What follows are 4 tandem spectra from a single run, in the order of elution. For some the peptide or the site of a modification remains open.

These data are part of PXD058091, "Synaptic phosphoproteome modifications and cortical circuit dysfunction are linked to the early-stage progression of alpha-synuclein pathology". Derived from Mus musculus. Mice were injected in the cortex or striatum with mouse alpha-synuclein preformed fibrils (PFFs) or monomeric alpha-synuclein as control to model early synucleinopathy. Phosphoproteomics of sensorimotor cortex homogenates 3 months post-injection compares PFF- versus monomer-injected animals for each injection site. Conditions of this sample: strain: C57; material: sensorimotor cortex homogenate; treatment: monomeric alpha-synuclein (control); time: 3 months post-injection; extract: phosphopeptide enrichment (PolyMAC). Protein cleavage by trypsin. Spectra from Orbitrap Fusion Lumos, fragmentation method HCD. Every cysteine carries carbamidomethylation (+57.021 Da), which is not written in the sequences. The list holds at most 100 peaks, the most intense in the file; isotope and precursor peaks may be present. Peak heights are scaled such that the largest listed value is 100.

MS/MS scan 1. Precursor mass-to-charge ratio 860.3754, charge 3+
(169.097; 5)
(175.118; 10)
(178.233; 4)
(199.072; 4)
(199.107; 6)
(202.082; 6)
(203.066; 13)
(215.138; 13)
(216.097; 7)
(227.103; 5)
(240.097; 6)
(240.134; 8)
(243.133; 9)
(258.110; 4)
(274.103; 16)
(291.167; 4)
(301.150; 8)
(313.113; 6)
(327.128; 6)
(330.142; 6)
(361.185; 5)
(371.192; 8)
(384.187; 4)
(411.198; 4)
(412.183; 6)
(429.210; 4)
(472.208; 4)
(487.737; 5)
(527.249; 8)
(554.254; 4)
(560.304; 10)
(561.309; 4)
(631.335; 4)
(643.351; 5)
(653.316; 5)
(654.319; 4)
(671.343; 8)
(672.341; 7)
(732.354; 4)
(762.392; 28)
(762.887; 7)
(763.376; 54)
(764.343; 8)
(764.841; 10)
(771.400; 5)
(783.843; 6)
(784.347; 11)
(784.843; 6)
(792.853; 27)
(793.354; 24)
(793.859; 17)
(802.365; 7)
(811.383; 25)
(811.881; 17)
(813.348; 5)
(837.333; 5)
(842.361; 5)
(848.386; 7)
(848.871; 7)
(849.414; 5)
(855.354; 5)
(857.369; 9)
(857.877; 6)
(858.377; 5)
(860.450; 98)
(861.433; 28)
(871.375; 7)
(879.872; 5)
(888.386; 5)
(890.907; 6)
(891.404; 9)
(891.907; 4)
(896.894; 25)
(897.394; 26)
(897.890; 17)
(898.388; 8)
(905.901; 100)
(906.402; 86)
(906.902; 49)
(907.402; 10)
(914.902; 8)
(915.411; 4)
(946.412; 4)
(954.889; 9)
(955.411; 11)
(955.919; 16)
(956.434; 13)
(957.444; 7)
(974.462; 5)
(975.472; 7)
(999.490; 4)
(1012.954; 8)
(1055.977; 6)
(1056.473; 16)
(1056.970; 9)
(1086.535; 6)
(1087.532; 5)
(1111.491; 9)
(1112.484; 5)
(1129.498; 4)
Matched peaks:
y1: 175.118
y3: 361.185
y9: 974.462
y9 2+: 487.737
y19 2+: 954.889
b2: 243.133
b3: 371.192
b6: 671.343
y11-NH3: 1129.498
y16-H3PO4 2+: 764.343
y17-H3PO4 2+: 792.853
y18-H3PO4 2+: 857.369
y19-H3PO4 2+: 905.901
y22-H3PO4 2+: 1055.977
b5-H2O: 554.254
b6-H2O: 653.316
a2: 215.138
GTG internal: 216.097
TGD internal: 274.103
SNV internal: 301.150
QSN internal: 330.142
QSNV internal: 429.210
b6-H2O iso1: 654.319
b6 iso1: 672.341
y16-H3PO4 2+ iso1: 764.841
y17-H3PO4 2+ iso1: 793.354
y17-H3PO4 2+ iso2: 793.859
y18-H3PO4 2+ iso1: 857.877
y18-H3PO4 2+ iso2: 858.377
y19-H3PO4 2+ iso1: 906.402
y19-H3PO4 2+ iso2: 906.902
y19-H3PO4 2+ iso3: 907.402
Candidate: LEQSNVPEGPGS(+79.97)GTGDESSGPRGER
Probability: 85%
Alternative assignments: LEQSNVPEGPGSGT(+79.97)GDESSGPRGER (confidence 5%)
Intensity explained: 41%
Cleavages seen: 6 of 24
Organism: Mus musculus
Neutral mass: 2578.104 Da

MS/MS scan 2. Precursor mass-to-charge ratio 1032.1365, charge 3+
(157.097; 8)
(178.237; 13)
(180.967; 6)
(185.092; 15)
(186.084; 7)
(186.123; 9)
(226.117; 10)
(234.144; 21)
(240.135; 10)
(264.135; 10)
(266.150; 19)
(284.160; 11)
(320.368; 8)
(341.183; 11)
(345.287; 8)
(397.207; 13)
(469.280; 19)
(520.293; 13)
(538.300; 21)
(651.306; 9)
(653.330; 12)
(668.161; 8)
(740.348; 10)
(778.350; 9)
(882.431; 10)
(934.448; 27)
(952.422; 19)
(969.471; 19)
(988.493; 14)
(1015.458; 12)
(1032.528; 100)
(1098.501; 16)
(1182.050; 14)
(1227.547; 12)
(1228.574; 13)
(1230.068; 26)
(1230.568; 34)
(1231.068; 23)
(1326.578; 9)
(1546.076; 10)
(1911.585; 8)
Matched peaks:
y2: 234.144
y3: 397.207
y7: 653.330
y8: 740.348
y10: 882.431
y11: 969.471
y12: 1098.501
y13: 1227.547
y26 2+: 1230.068
b2: 185.092
b3: 284.160
b4: 341.183
b5: 469.280
b19 2+: 934.448
y4-NH3 2+: 226.117
y11-NH3: 952.422
b3-H2O: 266.150
b6-H3PO4: 538.300
a2: 157.097
GK internal: 186.123
y26 2+ iso1: 1230.568
y26 2+ iso2: 1231.068
Candidate: SPVGKS(+79.97)PPATGSAYGSSQKEESAASGGAAYSK
Probability: 85%
Alternative assignments: none found
Intensity explained: 56%
Cleavages seen: 13 of 31
Organism: Mus musculus
Neutral mass: 3093.388 Da

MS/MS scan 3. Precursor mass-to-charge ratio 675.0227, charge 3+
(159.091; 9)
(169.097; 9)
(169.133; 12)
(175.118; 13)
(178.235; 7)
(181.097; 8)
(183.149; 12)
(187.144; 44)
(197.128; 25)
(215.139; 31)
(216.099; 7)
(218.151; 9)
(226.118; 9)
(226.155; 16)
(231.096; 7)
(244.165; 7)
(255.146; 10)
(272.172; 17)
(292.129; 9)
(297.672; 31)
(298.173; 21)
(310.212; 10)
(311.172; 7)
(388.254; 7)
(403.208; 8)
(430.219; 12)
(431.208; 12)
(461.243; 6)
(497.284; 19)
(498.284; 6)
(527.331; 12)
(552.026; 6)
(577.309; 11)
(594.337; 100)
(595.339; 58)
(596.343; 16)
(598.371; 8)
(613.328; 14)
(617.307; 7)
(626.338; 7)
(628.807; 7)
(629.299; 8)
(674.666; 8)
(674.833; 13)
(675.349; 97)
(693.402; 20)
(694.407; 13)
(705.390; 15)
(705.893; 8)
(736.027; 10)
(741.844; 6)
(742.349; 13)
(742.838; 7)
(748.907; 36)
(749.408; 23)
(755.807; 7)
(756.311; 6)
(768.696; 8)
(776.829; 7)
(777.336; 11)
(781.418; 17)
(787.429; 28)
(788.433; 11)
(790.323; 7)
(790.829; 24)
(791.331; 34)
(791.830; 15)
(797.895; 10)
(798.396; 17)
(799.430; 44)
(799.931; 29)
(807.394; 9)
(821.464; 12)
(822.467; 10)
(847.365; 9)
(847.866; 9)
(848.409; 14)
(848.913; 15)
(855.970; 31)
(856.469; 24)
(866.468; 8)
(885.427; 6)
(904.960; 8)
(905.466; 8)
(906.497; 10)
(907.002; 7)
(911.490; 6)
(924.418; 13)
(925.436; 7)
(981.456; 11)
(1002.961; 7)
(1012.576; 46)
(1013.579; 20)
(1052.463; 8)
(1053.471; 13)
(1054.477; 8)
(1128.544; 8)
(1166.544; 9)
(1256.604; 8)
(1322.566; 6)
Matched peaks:
y2: 218.151
y4: 388.254
y8: 787.429
y10: 1012.576
y15 2+: 797.895
y17 2+: 904.960
b2: 215.139
y15-H3PO4 2+: 748.907
y16-H3PO4 2+: 799.430
y17-H3PO4 2+: 855.970
y18-H3PO4 2+: 906.497
b2-H2O: 197.128
b3-H2O: 310.212
b14-H3PO4 2+: 705.390
a2: 187.144
SLP internal: 298.173
b14-H3PO4 2+ iso1: 705.893
y15-H3PO4 2+ iso1: 749.408
y8 iso1: 788.433
y15 2+ iso1: 798.396
y16-H3PO4 2+ iso1: 799.931
y17-H3PO4 2+ iso1: 856.469
y17 2+ iso1: 905.466
y18-H3PO4 2+ iso1: 907.002
y10 iso1: 1013.579
Candidate: LTLTSS(+79.97)QSLPKPSSQGLAK
Probability: 50%
Alternative assignments: LTLTSSQS(+79.97)LPKPSSQGLAK (confidence 45%)
Organism: Mus musculus
Neutral mass: 2022.046 Da

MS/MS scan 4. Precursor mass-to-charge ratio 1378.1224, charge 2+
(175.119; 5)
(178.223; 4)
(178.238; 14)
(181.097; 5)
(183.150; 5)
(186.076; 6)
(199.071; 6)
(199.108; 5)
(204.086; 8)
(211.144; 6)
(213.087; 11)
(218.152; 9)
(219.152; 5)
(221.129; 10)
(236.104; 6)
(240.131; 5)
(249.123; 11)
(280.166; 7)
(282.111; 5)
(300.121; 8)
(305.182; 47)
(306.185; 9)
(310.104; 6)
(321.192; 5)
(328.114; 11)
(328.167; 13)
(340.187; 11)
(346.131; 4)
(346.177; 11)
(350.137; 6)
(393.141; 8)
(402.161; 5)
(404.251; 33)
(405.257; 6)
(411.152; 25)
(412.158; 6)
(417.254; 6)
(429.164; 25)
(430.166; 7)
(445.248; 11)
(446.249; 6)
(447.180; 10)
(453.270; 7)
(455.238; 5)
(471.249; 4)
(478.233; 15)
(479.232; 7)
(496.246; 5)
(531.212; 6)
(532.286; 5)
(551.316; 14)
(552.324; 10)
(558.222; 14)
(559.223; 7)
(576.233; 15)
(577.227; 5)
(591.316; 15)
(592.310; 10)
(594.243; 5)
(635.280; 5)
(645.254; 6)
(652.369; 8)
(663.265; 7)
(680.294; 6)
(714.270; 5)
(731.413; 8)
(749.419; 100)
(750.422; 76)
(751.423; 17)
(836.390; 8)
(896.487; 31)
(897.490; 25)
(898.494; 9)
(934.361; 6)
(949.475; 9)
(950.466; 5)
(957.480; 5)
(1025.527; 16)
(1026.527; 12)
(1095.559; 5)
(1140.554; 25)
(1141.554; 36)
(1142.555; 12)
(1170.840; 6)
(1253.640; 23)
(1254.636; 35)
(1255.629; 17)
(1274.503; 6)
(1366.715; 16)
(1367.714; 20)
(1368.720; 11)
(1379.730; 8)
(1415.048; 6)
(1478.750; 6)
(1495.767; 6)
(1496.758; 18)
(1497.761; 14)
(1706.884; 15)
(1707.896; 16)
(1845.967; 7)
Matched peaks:
y2: 218.152
y3: 305.182
y4: 404.251
y5: 551.316
y6: 652.369
y7: 749.419
y8: 896.487
y9: 1025.527
y10: 1140.554
y11: 1253.640
y12: 1366.715
y13: 1495.767
b3: 346.131
b4: 447.180
b5: 594.243
y7-H2O: 731.413
y13-NH3: 1478.750
b2-H2O: 199.071
b3-H2O: 328.114
b4-H2O: 429.164
b5-H2O: 576.233
b6-H2O: 663.265
PT-H2O internal: 181.097
PI-CO internal: 183.150
PT internal: 199.108
PI internal: 211.144
TF-CO internal: 221.129
TF internal: 249.123
FPT-H2O internal: 328.167
PIE internal: 340.187
FPT internal: 346.177
FSD internal: 350.137
PTFV internal: 445.248
PIEI internal: 453.270
y3 iso1: 306.185
y4 iso1: 405.257
b4-H2O iso1: 430.166
PTFV internal iso1: 446.249
y5 iso1: 552.324
y7 iso1: 750.422
y7 iso2: 751.423
y8 iso1: 897.490
y8 iso2: 898.494
y9 iso1: 1026.527
y11 iso1: 1254.636
y11 iso2: 1255.629
y12 iso1: 1367.714
y12 iso2: 1368.720
Candidate: ESETFSDSS(+79.97)PIEIIDEFPTFVSAK
Probability: 75%
Alternative assignments: ESETFSDS(+79.97)SPIEIIDEFPTFVSAK (confidence 15%); ESETFS(+79.97)DSSPIEIIDEFPTFVSAK (confidence 5%)
Organism: Mus musculus
Neutral mass: 2754.230 Da